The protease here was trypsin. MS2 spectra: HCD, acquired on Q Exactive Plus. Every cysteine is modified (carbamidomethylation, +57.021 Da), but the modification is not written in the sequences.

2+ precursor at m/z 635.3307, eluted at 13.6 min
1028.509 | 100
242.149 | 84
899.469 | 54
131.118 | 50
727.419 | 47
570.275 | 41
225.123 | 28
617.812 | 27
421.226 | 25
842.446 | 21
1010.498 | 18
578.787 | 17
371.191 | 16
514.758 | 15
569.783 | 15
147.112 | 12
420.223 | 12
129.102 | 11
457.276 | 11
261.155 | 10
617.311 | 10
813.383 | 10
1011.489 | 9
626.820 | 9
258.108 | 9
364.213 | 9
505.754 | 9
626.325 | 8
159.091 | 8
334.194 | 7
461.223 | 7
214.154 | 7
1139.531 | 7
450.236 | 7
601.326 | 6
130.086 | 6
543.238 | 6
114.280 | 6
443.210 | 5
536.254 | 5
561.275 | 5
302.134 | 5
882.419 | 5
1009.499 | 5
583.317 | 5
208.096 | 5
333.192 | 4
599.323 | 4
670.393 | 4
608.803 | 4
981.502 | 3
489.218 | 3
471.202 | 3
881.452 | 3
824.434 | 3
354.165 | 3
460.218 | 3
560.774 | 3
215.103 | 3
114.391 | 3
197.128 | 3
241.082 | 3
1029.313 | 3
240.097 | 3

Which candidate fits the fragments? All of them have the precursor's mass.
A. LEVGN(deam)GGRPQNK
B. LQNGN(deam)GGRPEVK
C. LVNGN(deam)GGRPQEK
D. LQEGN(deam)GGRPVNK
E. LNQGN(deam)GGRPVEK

D, sequence LQEGN(deam)GGRPVNK. For the b and y ions, the match counts are 5 for A, 5 for B, 2 for C, 17 for D and 2 for E.

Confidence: 99%
Fragment assignments: 129.102 is y1-H2O; 130.086 is y1-NH3; 147.112 is y1; 197.128 is internal PV; 214.154 is a2; 225.123 is b2-NH3; 240.097 is internal QE-H2O; 242.149 is b2; 258.108 is internal QE; 261.155 is y2; 354.165 is b3-NH3; 364.213 is y7 2+; 371.191 is b3; 450.236 is y9 2+; 457.276 is y4; 505.754 is y10-H2O 2+; 514.758 is y10 2+; 543.238 is b5; 569.783 is y11-H2O 2+; 570.275 is y11-NH3 2+; 578.787 is y11 2+; 626.325 is precursor-H2O 2+; 626.820 is precursor-NH3 2+; 670.393 is y6; 727.419 is y7; 813.383 is b8; 842.446 is y8; 899.469 is y9; 981.502 is a10; 1009.499 is b10; 1010.498 is y10-H2O; 1011.489 is y10-NH3; 1028.509 is y10; 1139.531 is y11-NH3